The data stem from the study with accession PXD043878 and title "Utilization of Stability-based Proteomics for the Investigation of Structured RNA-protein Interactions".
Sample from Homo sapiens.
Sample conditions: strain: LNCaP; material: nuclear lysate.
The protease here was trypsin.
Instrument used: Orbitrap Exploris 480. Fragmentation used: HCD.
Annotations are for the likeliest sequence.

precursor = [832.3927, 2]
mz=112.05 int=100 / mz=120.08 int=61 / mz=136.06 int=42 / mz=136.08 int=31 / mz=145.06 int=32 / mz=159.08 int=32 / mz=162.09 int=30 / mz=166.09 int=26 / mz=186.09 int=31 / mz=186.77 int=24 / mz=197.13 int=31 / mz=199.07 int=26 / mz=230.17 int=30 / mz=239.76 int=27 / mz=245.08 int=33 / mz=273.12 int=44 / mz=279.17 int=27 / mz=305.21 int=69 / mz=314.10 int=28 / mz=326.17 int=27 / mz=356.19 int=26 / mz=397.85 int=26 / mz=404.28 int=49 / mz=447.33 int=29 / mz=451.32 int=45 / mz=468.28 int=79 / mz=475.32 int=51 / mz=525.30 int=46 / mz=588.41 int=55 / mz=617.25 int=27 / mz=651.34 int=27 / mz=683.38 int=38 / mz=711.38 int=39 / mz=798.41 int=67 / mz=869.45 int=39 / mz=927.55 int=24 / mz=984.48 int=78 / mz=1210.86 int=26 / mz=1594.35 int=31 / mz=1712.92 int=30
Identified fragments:
ion	m/z
immonium F	120.08
immonium Y	136.08
y1	166.09
int(SGQ)	273.12
y2	279.17
tag ion	305.21
b1	468.28
b2	525.30
a3	683.38
b3	711.38
b4	798.41
b5	869.45
b6	984.48
Potential peptides:
1. [TMTpro]-YGWSADESGQIF (99%)
Mods: a TMTpro tag on the N-terminus | Chemical formula: C70[13C]7H107N15[15N]2O24 | Error: -8.5 ppm | Explained intensity: 41% | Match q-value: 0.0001 | Protein: Eukaryotic translation initiation factor 3 subunit K (EIF3K, Q9UBQ5) | Protein positions: 177-188 | Peptide ends: one end was not made by the enzyme